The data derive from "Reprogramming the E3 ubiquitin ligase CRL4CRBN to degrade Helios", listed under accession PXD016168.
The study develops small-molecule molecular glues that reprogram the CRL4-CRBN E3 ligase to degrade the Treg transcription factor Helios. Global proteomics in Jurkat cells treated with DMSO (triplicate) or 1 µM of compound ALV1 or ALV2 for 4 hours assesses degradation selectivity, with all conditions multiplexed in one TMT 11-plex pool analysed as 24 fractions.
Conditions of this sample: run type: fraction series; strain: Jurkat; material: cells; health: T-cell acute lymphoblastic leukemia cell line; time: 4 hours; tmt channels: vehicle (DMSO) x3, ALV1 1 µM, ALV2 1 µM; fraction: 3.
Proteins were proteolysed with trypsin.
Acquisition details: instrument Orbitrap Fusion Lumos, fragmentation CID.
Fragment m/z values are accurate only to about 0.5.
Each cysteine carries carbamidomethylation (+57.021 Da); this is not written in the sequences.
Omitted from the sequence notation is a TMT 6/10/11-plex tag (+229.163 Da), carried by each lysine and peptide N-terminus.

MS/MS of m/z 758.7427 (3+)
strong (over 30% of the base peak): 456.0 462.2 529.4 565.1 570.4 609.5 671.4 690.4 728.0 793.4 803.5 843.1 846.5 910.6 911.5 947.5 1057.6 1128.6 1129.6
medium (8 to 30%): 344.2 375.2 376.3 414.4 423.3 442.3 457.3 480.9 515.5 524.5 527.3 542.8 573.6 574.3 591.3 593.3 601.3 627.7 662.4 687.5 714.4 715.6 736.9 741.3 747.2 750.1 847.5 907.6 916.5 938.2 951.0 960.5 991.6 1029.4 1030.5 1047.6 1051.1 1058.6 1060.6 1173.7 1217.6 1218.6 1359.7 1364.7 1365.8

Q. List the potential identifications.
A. LALCSADSVAFPVLTHSTR
Probability correct: 99%

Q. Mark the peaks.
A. y8 = 910.6; y10²⁺ = 565.1; b10²⁺ = 609.5; y9²⁺ = 529.4; y8²⁺ = 456.0; y9 = 1057.6; y10 = 1128.6; b16-H2O²⁺ = 947.5; y9 M+1 = 1058.6; b8-H2O = 1029.4; b10 = 1217.6; b10 M+1 = 1218.6; b4 = 687.5; y6 = 714.4; b2 = 414.4; y5 = 601.3; b3 = 527.3; b7 = 960.5; b11 = 1364.7; b8 = 1047.6

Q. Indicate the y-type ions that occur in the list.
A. y5, y6, y8, y9 and y10.

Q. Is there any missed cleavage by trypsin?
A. None.

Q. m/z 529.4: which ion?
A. Peak m/z 529.4 -> y9²⁺: the last 9 residues (FPVLTHSTR), charge 2+.